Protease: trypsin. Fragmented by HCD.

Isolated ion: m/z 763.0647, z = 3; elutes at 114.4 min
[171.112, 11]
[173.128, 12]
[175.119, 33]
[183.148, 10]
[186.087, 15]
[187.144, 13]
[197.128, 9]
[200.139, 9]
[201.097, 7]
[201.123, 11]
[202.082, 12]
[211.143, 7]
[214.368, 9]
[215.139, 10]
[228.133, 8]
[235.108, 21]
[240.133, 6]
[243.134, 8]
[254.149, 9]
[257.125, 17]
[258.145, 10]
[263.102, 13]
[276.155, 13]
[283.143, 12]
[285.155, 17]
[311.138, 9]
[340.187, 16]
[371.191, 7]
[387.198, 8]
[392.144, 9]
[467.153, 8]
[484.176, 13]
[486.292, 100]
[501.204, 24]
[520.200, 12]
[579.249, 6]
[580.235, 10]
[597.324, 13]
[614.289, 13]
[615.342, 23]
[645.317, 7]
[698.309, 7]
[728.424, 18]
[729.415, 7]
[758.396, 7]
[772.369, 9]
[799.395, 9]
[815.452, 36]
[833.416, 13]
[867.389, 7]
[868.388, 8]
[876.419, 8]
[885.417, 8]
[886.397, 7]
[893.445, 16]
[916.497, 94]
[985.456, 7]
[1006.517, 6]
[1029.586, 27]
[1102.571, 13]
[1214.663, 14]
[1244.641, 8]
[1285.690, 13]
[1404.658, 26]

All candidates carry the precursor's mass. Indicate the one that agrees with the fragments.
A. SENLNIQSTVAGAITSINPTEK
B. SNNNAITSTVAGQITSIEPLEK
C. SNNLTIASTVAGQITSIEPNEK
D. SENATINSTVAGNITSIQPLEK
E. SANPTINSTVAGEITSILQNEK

Candidate B, SNNNAITSTVAGQITSIEPLEK.

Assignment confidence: high, 99%
Matched peaks: [(171.112, "int. VA"), (173.128, "int. TV-CO"), (183.148, "int. PL-CO"), (186.087, "int. NA"), (187.144, "int. IT-CO"), (197.128, "int. IT-H2O"), (201.123, "int. TV"), (202.082, "b2"), (211.143, "int. PL"), (215.139, "int. IT"), (228.133, "int. VAG"), (243.134, "int. IE"), (257.125, "int. AGQ"), (258.145, "y2-H2O"), (276.155, "y2"), (340.187, "int. IEP"), (484.176, "b5-NH3"), (486.292, "y4"), (501.204, "b5"), (597.324, "y5-H2O"), (614.289, "b6"), (615.342, "y5"), (698.309, "b7-NH3"), (728.424, "y6"), (815.452, "y7"), (885.417, "b9-H2O"), (886.397, "b9-NH3"), (916.497, "y8"), (985.456, "b10-NH3"), (1029.586, "y9"), (1214.663, "y11"), (1285.690, "y12")]